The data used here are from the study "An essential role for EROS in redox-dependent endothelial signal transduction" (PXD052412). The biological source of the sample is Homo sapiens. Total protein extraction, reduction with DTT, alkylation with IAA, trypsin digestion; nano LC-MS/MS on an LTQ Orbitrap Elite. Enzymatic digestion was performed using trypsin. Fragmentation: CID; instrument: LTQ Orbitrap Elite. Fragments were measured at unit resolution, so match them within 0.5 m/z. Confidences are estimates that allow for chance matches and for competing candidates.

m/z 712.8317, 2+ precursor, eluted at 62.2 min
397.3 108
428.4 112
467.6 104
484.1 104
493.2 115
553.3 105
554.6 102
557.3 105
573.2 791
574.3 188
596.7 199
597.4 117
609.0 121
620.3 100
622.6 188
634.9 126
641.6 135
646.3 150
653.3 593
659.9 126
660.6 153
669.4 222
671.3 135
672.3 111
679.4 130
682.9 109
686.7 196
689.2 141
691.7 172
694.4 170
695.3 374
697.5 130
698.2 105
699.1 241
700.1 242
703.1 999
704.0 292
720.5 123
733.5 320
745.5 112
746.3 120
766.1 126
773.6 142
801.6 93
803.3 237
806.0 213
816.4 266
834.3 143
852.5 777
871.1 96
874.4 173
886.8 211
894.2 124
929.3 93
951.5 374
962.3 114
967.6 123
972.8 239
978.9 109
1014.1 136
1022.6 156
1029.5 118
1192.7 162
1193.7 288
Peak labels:
852.5  y8
951.5  y9
1022.6  y10
573.2  b6
745.5  b8
1029.5  b11
1192.7  b12
574.3  b6+i
Best match: DTDAAVGDNIGYIT, probability 99%
Modified residues: none; Elemental formula: C60H93N15O25; Calculated monoisotopic mass: 1423.6467 Da; Error: +1.5 ppm; Precursor neutral mass: 1423.649 Da; Order taken from the database: D1-A4, G7-D8, N9-G11, I13-T14